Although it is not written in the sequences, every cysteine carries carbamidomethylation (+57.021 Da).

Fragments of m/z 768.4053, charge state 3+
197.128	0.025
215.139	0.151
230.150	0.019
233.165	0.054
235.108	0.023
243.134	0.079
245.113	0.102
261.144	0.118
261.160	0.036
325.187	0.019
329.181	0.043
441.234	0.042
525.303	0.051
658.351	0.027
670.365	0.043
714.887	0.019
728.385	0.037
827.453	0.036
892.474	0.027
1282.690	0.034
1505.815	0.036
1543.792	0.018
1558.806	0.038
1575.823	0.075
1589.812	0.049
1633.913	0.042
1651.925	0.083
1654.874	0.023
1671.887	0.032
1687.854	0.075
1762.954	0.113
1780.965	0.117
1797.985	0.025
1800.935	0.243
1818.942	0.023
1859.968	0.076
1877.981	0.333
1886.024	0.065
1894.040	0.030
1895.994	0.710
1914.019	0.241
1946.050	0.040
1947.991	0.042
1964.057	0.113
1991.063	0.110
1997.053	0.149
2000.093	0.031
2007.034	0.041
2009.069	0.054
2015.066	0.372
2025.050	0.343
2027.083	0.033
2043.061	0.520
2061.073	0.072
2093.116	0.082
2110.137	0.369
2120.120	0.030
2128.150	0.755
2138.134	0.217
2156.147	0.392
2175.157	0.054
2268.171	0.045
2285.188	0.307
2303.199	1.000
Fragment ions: 261.144 = y2 +LE, 1575.823 = y13, 1818.942 = y15 +KD, 1947.991 = y16 +E, 2061.073 = y17 +L, 243.134 = b2 +EL, 728.385 = b6, 1282.690 = b10, 1651.925 = b14, 1780.965 = b15 +E, 1895.994 = b16 +D, 2043.061 = b17 +F, 2156.147 = b18 +L, 1558.806 = y13-17, 1800.935 = y15-18, 1505.815 = b13-18, 1633.913 = b14-18, 1762.954 = b15-18, 1877.981 = b16-18, 2025.050 = b17-18, 2138.134 = b18-18, 215.139 = a2, 2015.066 = a17, 2128.150 = a18, 2303.199 = p, 233.165 = int FL-28, 261.160 = int FL, 329.181 = int AKE
Match: ELLEKDRQNRLGAKEDFLE
Assignment confidence: 99%
PTMs: none | Molecular formula: C99H163N29O34 | Calculated mass: 2302.1917 Da | Precursor mass error: +1.0 ppm | Share of listed intensity explained: 71% | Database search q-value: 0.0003 | Organism: Homo sapiens | Neutral mass: 2302.194 Da

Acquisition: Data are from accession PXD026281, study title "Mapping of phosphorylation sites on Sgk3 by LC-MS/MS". The sample was sourced from Homo sapiens. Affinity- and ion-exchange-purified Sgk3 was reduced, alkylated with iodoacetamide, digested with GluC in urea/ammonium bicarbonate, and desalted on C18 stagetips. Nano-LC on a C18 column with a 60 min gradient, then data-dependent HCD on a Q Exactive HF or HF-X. Recorded for this sample: strain: HEK 293T cells (expression host); material: purified recombinant Sgk3 protein; extract: GluC digest. Digest: Glu-C. The peak lists were processed by MaxQuant, which moves fragments of known charge to their 1+ m/z.